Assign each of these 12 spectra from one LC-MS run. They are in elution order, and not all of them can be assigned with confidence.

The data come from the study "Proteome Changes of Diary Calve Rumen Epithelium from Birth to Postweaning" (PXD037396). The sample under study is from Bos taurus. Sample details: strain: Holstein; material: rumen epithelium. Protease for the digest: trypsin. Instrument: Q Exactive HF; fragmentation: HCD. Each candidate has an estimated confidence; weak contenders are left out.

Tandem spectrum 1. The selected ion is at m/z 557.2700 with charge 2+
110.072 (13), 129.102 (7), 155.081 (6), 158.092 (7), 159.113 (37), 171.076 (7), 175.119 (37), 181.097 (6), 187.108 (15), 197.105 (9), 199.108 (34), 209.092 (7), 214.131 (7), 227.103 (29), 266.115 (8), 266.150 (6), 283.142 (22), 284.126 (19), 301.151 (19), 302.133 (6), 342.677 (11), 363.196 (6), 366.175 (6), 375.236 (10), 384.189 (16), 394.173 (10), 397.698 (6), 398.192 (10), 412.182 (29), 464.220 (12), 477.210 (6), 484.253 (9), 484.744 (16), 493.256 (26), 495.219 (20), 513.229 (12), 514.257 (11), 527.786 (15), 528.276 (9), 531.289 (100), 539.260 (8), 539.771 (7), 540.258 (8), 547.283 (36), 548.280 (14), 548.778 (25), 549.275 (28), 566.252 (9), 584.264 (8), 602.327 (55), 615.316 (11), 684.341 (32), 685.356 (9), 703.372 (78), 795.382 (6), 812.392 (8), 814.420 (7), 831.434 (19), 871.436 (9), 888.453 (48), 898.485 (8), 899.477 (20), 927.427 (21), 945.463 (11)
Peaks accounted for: 175.119 y1, 159.113 a2, 547.283 y5, 684.341 y6, 412.182 b4-H2O, 927.427 y8, 284.126 b5++, 187.108 b2, 110.072 H immonium, 464.220 y8++, 342.677 y6++, 398.192 y7-NH3++, 375.236 y3, 812.392 y7, 158.092 y1-NH3, 397.698 y7-H2O++, 795.382 y7-NH3, 302.133 b3
Proposed peptides:
- SVDQHGDSLR: confident
Order not fixed by the main ion series: S1-V2, G6-D7, S8-L9

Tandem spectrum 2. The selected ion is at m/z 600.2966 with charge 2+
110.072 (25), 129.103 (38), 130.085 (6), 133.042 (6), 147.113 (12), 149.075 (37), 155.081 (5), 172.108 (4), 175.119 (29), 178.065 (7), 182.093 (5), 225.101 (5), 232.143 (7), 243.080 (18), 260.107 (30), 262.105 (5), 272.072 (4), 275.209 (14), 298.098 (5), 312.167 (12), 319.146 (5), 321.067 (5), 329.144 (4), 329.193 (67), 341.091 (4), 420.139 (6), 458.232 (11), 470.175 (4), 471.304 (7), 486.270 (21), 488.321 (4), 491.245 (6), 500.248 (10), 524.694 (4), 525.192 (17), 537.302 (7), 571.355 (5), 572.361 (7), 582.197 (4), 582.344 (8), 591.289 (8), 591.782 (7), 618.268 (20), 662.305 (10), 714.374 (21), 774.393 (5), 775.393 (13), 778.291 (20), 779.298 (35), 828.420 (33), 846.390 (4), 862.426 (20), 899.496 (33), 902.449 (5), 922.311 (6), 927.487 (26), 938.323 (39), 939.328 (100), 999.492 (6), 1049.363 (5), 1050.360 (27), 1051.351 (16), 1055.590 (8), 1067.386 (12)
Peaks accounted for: 175.119 y1, 110.072 H immonium, 862.426 y8, 775.393 y7, 662.305 y6, 500.248 y9++, 591.289 precursor-NH3++, 491.245 y9-H2O++, 999.492 y9, 319.146 b3-H2O, 182.093 b2-H2O, 172.108 a2
Proposed peptides:
- QAHSLSAEAER as its M+1 isotope: probable
Order not fixed by the main ion series: Q1-A2, S6-E10

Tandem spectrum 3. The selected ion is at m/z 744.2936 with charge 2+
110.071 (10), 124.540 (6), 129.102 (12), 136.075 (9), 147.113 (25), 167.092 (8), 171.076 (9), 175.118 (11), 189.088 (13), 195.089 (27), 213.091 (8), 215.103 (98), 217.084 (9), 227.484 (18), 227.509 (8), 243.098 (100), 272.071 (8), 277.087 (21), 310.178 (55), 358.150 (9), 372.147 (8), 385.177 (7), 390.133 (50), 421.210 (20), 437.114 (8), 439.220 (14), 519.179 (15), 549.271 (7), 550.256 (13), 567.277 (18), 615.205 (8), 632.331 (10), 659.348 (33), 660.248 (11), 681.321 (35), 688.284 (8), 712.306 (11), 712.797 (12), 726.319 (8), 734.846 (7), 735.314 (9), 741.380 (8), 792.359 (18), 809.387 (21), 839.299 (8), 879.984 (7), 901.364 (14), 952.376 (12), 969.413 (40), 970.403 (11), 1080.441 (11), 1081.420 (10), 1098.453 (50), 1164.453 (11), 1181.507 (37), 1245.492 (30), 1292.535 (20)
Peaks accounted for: 243.098 b2, 215.103 a2, 310.178 y2, 390.133 b3, 1098.453 y8, 969.413 y7, 681.321 y5, 1245.492 y9, 147.113 y1, 277.087 int(EM(ox)), 809.387 y6, 421.210 y3-H2O, 792.359 y6-NH3, 567.277 y4, 519.179 b4, 439.220 y3, 550.256 y4-NH3, 952.376 y7-NH3, 129.102 y1-H2O, 1080.441 y8-H2O, 1081.420 y8-NH3, 136.075 Y immonium, 615.205 b5-CH4SO, 437.114 int(M(ox)EC(cam)), 549.271 y4-H2O
Proposed peptides:
- (+26)-SEM(ox)EC(cam)QNQEYK: probable
Order not fixed by the main ion series: S1-E2

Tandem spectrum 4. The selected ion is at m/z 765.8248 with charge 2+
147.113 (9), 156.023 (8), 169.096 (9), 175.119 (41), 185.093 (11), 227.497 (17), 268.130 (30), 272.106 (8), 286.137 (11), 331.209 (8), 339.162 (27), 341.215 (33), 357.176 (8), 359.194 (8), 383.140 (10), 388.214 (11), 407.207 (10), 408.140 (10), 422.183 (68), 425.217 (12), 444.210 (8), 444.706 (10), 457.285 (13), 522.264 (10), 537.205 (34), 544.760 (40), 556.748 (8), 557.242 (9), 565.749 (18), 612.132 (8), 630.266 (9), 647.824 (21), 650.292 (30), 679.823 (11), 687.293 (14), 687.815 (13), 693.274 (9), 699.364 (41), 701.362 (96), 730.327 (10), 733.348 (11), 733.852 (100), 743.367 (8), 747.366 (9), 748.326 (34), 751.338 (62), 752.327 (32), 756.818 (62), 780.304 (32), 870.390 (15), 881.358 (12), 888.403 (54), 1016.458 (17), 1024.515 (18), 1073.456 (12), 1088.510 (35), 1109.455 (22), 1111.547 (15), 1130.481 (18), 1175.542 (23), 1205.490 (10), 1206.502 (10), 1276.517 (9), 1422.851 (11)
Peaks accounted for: 422.183 y3, 756.818 precursor-H2O++, 751.338 y6, 888.403 y7, 175.119 y1, 537.205 y4, 780.304 b7, 650.292 y5, 1109.455 b10, 1130.481 y10, 565.749 y10++, 1016.458 y8, 870.390 y7-H2O, 881.358 b8, 444.706 y7++, 383.140 b3-H2O, 557.242 y10-NH3++, 630.266 y11++, 272.106 b2, 556.748 y10-H2O++
Proposed peptides:
- C(pyrocam)KEGGQHTLDSC(cam)R: likely

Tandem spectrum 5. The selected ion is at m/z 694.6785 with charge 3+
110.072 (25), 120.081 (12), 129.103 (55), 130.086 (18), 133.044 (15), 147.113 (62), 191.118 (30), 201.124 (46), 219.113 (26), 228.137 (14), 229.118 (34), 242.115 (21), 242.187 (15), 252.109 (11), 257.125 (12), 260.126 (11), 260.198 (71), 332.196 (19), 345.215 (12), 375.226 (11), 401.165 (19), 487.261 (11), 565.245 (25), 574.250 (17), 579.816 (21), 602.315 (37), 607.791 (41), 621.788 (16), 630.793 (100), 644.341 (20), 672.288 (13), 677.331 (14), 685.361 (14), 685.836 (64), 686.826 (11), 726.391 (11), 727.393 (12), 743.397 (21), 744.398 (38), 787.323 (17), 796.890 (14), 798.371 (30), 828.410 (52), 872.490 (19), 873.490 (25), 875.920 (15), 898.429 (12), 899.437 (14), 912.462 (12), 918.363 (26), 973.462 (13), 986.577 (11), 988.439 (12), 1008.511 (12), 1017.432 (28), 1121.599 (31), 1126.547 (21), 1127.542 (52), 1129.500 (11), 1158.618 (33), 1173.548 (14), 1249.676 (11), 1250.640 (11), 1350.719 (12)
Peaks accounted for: 191.118 a2, 219.113 b2, 110.072 H immonium, 332.196 b3, 875.920 b16++, 796.890 y14++, 120.081 F immonium
Proposed peptides:
- AFLASPEHMNRPINGN(deam)GKQ: unlikely
- AFLASPEHMNRPINGNGKQ(deam): unlikely
- AFLASPEHMNRPIN(deam)GNGKQ: unlikely

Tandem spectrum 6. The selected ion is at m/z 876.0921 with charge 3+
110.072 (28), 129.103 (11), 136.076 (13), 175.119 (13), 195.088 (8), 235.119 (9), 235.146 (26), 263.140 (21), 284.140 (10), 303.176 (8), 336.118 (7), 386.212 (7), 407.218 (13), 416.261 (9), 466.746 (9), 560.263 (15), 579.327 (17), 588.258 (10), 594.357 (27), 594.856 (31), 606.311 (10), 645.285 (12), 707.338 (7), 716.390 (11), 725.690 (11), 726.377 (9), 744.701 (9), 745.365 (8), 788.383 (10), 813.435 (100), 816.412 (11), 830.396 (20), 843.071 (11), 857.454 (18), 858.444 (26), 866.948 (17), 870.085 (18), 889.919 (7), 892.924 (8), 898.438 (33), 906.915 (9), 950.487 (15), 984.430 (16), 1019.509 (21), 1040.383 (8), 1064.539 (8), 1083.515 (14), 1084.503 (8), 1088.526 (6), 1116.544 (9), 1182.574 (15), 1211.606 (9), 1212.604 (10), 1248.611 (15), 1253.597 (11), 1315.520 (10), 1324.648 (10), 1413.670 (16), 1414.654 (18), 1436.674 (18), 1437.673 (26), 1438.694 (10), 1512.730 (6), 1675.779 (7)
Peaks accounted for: 813.435 y7, 898.438 y15++, 110.072 H immonium, 235.146 a2, 263.140 b2, 1019.509 y18++, 830.396 b8, 1414.654 b13, 870.085 precursor-NH3+++, 579.327 y5, 1413.670 y12, 950.487 y8, 560.263 a5, 175.119 y1, 136.076 Y immonium, 407.218 y7++, 645.285 b6, 716.390 y6, 788.383 y21+++, 284.140 int(PW), 1212.604 b11, 588.258 b5, 606.311 y10++, 416.261 y4, 744.701 y20+++, 1116.544 y20++, 1211.606 y10, 235.119 int(HP), 906.915 b16++, 303.176 y3, 1064.539 y9, 195.088 int(GH), 707.338 y12++, 889.919 y15-NH3++, 1675.779 b15, 1512.730 y13
Proposed peptides:
- VYMGHGGKPWVSDFNHPHYLAGR as its M+1 isotope: confident
Order not fixed by the main ion series: V1-Y2, G4-H5, G7-K8, P9-W10, S12-D13, A21-G22

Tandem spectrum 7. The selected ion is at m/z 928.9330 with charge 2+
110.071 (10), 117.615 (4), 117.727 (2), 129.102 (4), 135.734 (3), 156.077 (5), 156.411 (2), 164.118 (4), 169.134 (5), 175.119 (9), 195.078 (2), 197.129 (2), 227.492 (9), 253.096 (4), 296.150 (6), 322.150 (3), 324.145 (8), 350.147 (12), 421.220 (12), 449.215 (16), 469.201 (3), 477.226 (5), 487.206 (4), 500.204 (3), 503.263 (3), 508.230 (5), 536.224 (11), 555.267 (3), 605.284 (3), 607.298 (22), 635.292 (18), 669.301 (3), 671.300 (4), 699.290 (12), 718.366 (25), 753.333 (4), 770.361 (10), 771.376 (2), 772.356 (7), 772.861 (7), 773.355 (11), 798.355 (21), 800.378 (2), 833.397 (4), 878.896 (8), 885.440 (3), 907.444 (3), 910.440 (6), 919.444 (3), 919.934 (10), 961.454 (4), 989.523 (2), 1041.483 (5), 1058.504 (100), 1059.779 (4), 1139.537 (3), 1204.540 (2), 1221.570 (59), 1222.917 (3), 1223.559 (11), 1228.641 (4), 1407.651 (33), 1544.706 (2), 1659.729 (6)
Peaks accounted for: 1058.504 y9, 1221.570 y10, 1407.651 y11, 718.366 y6, 607.298 a5, 798.355 b6, 635.292 b5, 449.215 b4, 699.290 int(PDHWY), 421.220 a4, 350.147 int(PDH), 536.224 int(PDHW), 110.071 H immonium, 770.361 a6, 175.119 y1, 324.145 int(HW), 878.896 y14++, 772.861 y12++, 296.150 int(HW-CO), 1659.729 y13, 1041.483 y9-NH3, 477.226 y4, 169.134 a2, 961.454 y8, 833.397 y7, 487.206 int(HWY), 605.284 y5, 197.129 b2, 1204.540 y10-NH3, 1544.706 y12
Proposed peptides:
- VPDHWYPQDLQAC(cam)AR as its M+1 isotope: confident
Order not fixed by the main ion series: A12-A14

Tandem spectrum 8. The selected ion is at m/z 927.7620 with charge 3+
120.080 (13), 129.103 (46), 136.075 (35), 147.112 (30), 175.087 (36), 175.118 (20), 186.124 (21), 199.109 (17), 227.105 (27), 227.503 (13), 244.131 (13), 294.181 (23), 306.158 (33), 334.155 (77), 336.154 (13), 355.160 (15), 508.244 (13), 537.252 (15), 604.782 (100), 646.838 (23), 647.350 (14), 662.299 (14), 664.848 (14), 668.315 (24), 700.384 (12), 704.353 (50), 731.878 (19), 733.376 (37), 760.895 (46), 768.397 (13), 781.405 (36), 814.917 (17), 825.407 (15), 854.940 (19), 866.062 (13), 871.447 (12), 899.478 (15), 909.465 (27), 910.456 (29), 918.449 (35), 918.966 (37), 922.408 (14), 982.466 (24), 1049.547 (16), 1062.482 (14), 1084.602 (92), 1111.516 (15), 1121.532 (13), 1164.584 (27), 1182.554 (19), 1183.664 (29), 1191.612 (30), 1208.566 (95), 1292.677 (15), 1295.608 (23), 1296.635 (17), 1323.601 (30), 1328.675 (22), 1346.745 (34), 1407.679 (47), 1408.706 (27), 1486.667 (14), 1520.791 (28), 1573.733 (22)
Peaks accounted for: 604.782 y10++, 1208.566 y10, 129.103 y1-H2O, 781.405 b8, 136.075 Y immonium, 1323.601 y11, 147.112 y1, 982.466 y8, 1295.608 b13, 294.181 y2, 1573.733 b15, 186.124 b2, 1182.554 b12, 355.160 int(PEGA), 1111.516 y9, 662.299 y11++, 1486.667 y12, 120.080 F immonium, 866.062 y23+++
Proposed peptides:
- GKPEGAIQN(deam)NDGLYDPEC(cam)DDKGLFK: possible
- GKPEGAIQNN(deam)DGLYDPEC(cam)DDKGLFK: unlikely
- GKPEGAIQ(deam)NNDGLYDPEC(cam)DDKGLFK: unlikely

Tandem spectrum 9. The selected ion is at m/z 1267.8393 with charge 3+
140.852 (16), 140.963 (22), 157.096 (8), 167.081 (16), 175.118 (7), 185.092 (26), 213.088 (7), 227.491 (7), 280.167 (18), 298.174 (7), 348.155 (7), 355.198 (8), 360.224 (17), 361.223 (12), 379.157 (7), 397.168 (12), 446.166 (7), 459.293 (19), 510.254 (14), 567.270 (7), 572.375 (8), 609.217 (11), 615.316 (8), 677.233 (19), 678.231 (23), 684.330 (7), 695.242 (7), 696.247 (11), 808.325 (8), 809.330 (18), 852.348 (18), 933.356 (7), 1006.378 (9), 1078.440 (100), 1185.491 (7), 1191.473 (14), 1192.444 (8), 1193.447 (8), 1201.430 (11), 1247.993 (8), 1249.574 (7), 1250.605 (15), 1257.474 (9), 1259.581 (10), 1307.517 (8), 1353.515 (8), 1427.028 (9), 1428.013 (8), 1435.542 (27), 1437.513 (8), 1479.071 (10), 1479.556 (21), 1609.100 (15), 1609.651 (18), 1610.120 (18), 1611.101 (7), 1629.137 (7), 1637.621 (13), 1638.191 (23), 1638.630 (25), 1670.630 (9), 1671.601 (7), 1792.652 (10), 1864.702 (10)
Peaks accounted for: 1078.440 y9, 1435.542 y24++, 280.167 int(PSL-H2O), 852.348 y7, 1609.100 y27++, 510.254 b5-H2O, 1637.621 y28++, 397.168 b4-H2O, 609.217 y4, 1864.702 y16, 1479.071 y25++, 1257.474 y21++, 1427.028 y24-NH3++, 1670.630 y14, 1193.447 y10, 355.198 int(PSLG), 1353.515 y11, 1437.513 y12-NH3, 615.316 int(PSLGPY), 175.118 y1, 567.270 b6-H2O, 298.174 int(PSL), 1629.137 y28-NH3++, 348.155 int(PYS), 213.088 b2-H2O
Proposed peptides:
- ETPSLGPYSPC(cam)VLC(cam)TC(cam)N(deam)GHSETC(cam)DPESGVC(cam)NC(cam)R: likely

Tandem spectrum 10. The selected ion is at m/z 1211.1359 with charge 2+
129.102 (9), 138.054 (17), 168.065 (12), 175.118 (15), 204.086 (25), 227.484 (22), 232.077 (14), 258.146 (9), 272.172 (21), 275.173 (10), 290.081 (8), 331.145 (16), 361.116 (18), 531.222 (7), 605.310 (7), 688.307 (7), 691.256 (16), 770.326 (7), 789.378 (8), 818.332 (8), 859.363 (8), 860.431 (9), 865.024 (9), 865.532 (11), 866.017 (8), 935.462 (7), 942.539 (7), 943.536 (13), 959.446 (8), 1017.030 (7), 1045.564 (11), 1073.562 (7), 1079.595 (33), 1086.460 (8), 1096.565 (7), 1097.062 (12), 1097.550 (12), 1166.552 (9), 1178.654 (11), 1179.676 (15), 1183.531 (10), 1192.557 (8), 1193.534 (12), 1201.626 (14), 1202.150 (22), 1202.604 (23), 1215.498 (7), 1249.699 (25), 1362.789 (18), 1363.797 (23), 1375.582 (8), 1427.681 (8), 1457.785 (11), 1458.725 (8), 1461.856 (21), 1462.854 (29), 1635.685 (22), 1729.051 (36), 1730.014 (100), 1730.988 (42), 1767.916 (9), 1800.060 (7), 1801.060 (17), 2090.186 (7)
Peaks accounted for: 1079.595 y9, 1462.854 y13 13C, 1249.699 y11, 1363.797 y12 13C, 272.172 y2, 1461.856 y13, 361.116 int(C(cam)EA), 1362.789 y12, 1801.060 y17 13C, 331.145 b3, 691.256 b6, 175.118 y1, 1201.626 precursor-NH3++, 232.077 b2, 943.536 y8 13C, 865.532 y16++ 13C, 1178.654 y10, 865.024 y16++, 942.539 y8, 1800.060 y17
Proposed peptides:
- C(cam)AVC(cam)EAPAVVIAVHSQTIQIPR as its M+2 isotope: confident
Order not fixed by the main ion series: C1-A2, C4-E5, P7-V9, S15-I20

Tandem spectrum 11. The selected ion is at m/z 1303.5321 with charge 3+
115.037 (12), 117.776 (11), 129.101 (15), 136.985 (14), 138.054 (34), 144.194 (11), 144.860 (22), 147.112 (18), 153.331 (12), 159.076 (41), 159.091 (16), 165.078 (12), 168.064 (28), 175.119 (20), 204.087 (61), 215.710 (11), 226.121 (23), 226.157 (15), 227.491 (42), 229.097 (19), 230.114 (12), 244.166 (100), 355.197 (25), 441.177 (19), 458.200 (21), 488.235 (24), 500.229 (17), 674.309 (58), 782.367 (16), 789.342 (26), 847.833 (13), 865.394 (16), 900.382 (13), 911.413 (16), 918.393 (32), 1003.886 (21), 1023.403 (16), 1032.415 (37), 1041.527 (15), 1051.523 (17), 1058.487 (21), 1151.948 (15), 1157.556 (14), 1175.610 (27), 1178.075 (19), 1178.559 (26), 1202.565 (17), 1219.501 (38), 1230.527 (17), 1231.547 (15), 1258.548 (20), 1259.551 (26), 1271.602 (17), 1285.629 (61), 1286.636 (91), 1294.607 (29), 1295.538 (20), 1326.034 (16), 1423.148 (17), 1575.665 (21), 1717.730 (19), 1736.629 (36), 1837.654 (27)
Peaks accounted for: 244.166 y2, 674.309 y5, 159.076 b2, 1219.501 y9, 1736.629 y14, 918.393 y7, 1837.654 y15, 1259.551 b12 13C, 789.342 y6, 355.197 y3-H2O, 488.235 y4, 458.200 b5, 1258.548 b12, 1717.730 b16, 441.177 b5-NH3, 147.112 y1, 1230.527 a12, 159.091 W immonium, 129.101 y1-H2O, 226.157 y2-H2O, 900.382 y7-H2O, 230.114 b3
Proposed peptides:
- SAANNWDSAFGHPQAYQGPATGDDDDWDEDWDEPK as its M+1 isotope: probable
Order not fixed by the main ion series: S1-A2, W6-H12, P13-Y16, Q17-A20, G22-D26, W27-D28, D32-E33

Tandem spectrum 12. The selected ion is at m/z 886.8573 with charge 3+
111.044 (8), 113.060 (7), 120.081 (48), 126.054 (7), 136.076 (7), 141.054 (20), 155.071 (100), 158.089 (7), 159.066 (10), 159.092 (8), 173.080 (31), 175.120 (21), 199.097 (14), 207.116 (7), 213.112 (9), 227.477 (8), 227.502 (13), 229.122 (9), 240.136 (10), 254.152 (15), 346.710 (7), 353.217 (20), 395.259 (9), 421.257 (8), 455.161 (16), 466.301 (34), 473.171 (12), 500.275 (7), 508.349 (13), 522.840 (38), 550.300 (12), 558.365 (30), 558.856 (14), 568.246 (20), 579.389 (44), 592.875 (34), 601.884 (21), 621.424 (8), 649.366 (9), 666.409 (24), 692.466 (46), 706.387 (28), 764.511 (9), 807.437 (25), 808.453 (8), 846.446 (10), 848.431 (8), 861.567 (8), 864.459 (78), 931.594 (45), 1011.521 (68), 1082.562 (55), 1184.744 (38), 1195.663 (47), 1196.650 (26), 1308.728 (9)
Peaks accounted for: 864.459 y8, 1011.521 y9, 1082.562 y10, 120.081 F immonium, 1195.663 y11, 692.466 b7, 931.594 b10, 579.389 b6, 1184.744 b13-H2O, 466.301 b5, 706.387 y6, 807.437 y7, 175.120 y1, 353.217 b4, 508.349 int(PALLL), 550.300 y4, 240.136 b3, 846.446 y8-H2O, 1308.728 y12, 649.366 y5, 421.257 y3
Proposed peptides:
- APALLLIPAALASFILAFGTGVEFVR as its M+1 isotope: confident
Order not fixed by the main ion series: A1-A3, P8-A10, L11-F14, F24-V25